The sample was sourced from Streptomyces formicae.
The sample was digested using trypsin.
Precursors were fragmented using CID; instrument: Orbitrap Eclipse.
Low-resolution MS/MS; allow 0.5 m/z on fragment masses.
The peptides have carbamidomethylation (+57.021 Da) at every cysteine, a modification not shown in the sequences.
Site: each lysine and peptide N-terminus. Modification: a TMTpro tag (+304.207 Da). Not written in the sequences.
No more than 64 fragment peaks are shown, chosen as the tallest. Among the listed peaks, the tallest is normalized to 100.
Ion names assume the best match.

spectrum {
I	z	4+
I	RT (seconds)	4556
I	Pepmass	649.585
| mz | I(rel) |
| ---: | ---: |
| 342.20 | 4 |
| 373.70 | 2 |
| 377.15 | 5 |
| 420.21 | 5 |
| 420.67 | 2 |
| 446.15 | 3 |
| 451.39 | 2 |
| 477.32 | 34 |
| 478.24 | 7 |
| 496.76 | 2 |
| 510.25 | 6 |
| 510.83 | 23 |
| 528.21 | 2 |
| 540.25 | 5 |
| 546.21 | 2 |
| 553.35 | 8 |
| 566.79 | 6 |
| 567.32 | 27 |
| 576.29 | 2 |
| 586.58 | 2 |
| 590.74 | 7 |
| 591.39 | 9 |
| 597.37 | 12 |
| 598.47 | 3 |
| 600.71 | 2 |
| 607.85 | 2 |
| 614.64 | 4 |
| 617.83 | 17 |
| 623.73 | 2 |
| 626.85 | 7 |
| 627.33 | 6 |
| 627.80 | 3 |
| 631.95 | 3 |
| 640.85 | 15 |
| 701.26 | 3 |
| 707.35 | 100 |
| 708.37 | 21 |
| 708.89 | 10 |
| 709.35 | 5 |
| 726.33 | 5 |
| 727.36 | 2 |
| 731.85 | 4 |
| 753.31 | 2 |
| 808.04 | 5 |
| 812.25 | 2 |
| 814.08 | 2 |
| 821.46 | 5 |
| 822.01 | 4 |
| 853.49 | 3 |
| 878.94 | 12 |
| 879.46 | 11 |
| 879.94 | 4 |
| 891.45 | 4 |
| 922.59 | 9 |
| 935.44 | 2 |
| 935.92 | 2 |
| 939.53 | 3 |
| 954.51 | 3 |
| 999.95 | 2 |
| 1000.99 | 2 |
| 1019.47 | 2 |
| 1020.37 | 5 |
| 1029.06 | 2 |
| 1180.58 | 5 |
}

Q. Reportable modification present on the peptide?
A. No, none to report.

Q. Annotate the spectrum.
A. y4 = 540.25, y5 +G = 597.37, y6 +E = 726.33, y8 +DL = 954.51, y10 +PE = 1180.58, y10^2+ = 590.74, y17^3+ = 707.35, b2 +GD = 477.32, b7^2+ = 553.35, b12^2+ = 878.94, b2 isotope = 478.24, y5 isotope = 598.47, y6 isotope = 727.36

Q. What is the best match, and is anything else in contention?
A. GDLRPVYFYPEDLEGHVER
How sure: 99%

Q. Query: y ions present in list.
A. y4, y5, y6, y8, y10 and y17.

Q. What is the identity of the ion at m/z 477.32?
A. That peak, m/z 477.32, is b2: the first 2 residues (GD), charge 1+.